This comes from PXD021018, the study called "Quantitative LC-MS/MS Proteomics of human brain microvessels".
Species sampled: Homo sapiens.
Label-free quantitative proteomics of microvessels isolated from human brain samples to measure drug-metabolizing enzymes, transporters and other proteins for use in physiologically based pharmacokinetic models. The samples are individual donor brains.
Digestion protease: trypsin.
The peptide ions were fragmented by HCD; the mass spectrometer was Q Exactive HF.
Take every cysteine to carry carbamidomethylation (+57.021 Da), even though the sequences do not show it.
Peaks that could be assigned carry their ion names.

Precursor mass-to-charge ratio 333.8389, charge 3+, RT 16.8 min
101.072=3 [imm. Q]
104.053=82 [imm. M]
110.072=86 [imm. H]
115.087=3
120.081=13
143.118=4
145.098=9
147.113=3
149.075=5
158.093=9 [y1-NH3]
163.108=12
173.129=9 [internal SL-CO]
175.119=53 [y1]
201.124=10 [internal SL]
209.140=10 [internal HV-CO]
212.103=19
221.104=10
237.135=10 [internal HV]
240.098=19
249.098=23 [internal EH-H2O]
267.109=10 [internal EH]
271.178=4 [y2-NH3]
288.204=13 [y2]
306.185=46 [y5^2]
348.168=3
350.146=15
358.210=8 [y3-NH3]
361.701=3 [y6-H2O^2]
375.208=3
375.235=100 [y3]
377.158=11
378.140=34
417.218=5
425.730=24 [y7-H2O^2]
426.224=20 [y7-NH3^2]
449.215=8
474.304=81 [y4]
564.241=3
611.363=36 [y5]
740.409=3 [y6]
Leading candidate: MQEHVSLR - 0.99
PTMs: none
Cleavages seen: 6 of 7
Taxon: Homo sapiens
Specificity: one end was not made by the enzyme